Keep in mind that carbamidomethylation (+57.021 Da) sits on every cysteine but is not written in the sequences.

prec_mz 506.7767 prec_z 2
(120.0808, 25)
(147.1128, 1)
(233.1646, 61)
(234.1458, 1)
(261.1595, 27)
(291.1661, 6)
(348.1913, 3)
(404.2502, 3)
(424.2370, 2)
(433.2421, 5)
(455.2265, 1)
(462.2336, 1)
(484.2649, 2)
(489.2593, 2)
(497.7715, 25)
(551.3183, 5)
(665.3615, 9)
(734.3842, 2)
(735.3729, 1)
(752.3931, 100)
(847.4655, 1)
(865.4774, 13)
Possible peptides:
1. FLSNFLGSK, probability 0.99
Modified residues: none | Calculated mass: 1011.5389 Da | Explained intensity: 98% | Measured neutral mass: 1011.539 Da | Order not fixed by the main ion series: none
Ion assignments: 147.11 is y1, 234.15 is y2, 291.17 is y3, 404.25 is y4, 551.32 is y5, 665.36 is y6, 752.39 is y7, 865.48 is y8, 433.24 is y8 2+, 261.16 is b2, 348.19 is b3, 462.23 is b4, 734.38 is y7-H2O, 735.37 is y7-NH3, 847.47 is y8-H2O, 424.24 is y8-H2O 2+, 233.16 is a2, 497.77 is parent-H2O 2+, 120.08 is imm F

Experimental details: Recorded for this sample: run type: standard. Spectra were acquired by HCD fragmentation. Material: synthetic peptides.